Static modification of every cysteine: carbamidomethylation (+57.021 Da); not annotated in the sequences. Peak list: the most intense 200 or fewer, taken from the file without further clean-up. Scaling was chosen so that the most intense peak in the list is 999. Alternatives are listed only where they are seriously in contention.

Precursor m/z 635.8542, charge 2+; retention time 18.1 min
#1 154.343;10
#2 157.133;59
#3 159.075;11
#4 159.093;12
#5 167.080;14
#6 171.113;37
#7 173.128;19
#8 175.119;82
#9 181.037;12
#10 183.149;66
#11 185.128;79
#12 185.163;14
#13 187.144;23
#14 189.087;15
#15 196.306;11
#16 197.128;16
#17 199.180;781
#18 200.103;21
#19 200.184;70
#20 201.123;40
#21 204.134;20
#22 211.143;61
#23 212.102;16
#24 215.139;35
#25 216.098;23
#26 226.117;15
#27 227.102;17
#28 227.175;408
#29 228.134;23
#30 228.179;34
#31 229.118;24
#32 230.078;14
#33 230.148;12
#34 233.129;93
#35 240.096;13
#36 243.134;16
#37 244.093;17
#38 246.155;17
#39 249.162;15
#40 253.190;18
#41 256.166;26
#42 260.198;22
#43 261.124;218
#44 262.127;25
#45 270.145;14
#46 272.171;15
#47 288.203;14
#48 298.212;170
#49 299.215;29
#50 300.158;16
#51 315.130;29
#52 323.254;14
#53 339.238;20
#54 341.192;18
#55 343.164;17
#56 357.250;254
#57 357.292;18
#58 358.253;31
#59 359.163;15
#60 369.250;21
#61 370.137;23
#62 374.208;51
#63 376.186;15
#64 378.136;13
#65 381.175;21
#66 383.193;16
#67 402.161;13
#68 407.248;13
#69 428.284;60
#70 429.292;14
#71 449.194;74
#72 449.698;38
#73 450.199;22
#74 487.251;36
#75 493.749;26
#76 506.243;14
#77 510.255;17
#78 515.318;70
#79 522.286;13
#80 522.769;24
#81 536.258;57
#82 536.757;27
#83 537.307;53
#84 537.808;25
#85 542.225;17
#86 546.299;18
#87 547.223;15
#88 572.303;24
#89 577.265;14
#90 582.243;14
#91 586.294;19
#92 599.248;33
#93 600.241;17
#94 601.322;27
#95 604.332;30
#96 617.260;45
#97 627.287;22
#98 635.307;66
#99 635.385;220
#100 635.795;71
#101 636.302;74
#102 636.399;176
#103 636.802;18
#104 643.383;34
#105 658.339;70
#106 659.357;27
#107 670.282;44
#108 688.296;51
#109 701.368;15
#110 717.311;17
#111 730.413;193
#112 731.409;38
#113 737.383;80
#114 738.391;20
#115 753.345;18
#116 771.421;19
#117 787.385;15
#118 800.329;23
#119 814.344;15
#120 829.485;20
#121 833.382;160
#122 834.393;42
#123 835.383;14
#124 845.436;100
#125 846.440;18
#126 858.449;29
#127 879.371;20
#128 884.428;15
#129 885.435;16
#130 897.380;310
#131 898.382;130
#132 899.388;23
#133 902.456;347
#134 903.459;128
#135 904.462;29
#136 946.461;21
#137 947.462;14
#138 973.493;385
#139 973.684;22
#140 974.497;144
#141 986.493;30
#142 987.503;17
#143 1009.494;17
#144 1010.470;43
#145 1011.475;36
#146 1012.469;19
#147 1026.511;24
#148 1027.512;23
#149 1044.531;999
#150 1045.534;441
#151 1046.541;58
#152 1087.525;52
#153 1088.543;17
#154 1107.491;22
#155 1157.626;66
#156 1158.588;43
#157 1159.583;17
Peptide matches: {"IIAAGDSQSAPLK": 0.99}
Molecular formula: C55H95N15O19; Mass error: +0.8 ppm; Intensity explained: 57%; Cleavages seen: 11 of 12; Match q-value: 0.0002; Residues the ladder does not order: L12-K13
Annotated peaks:
int(IA-CO) 157.133
int(SA) 159.075
int(PL-CO) 183.149
int(IA) 185.128
a2 199.180
int(AAG) 200.103
a2 13C 200.184
int(PL) 211.143
int(SQ) 216.098
b2 227.175
b2 13C 228.179
int(AGD) 244.093
int(IAA) 256.166
y2 260.198
b3 298.212
b3 13C 299.215
int(AAGD) 315.130
y3-H2O 339.238
y3 357.250
y3 13C 358.253
b4 369.250
y4 428.284
y10++ 487.251
y5 515.318
y11++ 522.769
y6 643.383
y7 730.413
y8 845.436
y8 13C 846.440
y9-NH3 885.435
y9 902.456
y9 13C 903.459
y9 13C2 904.462
y10 973.493
y10 13C 974.497
y11-H2O 1026.511
y11-H2O 13C 1027.512
y11 1044.531
y11 13C 1045.534
y11 13C2 1046.541
y12 1157.626
Probable co-eluting peptide: YPIPSTM(+15.99)CTGK (2+, m/z 635.79): y2 204.134, b2 261.124, b3 374.208, y7 800.329, y8 897.380, y9 1010.470

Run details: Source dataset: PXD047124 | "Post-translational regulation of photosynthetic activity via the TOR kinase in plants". Sampled organism(s): Nicotiana benthamiana. Experimental condition: material: leaf; treatment: biotin labelling; time: 2 h; extract: streptavidin enrichment of biotinylated proteins. Digestion enzyme: trypsin. MS2 spectra: HCD, acquired on Q Exactive.